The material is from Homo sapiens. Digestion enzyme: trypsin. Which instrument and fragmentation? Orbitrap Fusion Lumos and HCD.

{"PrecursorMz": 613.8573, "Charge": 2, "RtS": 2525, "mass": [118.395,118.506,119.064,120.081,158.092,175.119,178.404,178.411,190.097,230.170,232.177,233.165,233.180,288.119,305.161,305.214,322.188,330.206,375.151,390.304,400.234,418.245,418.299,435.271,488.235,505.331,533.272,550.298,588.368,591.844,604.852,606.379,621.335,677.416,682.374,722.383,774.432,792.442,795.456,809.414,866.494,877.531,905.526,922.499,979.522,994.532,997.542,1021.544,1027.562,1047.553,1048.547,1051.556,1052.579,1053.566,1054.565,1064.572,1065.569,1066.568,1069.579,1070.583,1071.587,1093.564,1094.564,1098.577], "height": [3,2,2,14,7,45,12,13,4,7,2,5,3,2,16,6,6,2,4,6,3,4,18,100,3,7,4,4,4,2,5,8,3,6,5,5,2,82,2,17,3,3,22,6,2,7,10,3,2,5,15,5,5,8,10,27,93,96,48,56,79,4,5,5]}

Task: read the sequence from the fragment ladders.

The precursor sits at m/z 613.8573 with charge 2+, so the neutral mass is 1225.700 Da.

y ladder, starting at 19.018 for water plus a proton, read from the C-terminus:
y1 175.119: +156.101 = R
y2 322.188: +147.069 = F
y3 435.271: +113.083 = L/I
y4 550.298: +115.027 = D
y5 621.335: +71.037 = A
y6 722.383: +101.048 = T
y7 809.414: +87.031 = S
From the last y ion up to MH+: 417.29 = L/I with the terminal +304.21

The b-ion series, read from the N-terminus, with a start of 1.007 (one proton):
b1 418.299: +417.292 = L/I with the terminal +304.21
b2 505.331: +87.032 = S
b3 606.379: +101.048 = T
b4 677.416: +71.037 = A
b5 792.442: +115.026 = D
b6 905.526: +113.084 = L/I
Interval from the last b ion to the full peptide (MH+ less H2O): 303.17 = a gap that fits F + R (order open)

The peptide [+304.2071]-LSTADLFR is the match, with a theoretical mass of 1225.699 Da. Caveat: nothing in these steps tells L from I.

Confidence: high, 99%
Assignments: [(120.081, "Imm-F"), (158.092, "y(1)-NH3"), (175.119, "y(1)"), (288.119, "int. TAD"), (305.161, "y(2)-NH3"), (305.214, "whole tag"), (322.188, "y(2)"), (375.151, "int. STAD"), (390.304, "a(1)"), (418.245, "y(3)-NH3"), (418.299, "b(1)"), (435.271, "y(3)"), (505.331, "b(2)"), (533.272, "y(4)-NH3"), (550.298, "y(4)"), (588.368, "b(3)-H2O"), (604.852, "p-H2O++"), (606.379, "b(3)"), (621.335, "y(5)"), (677.416, "b(4)"), (722.383, "y(6)"), (774.432, "b(5)-H2O"), (792.442, "b(5)"), (809.414, "y(7)"), (877.531, "a(6)"), (905.526, "b(6)")]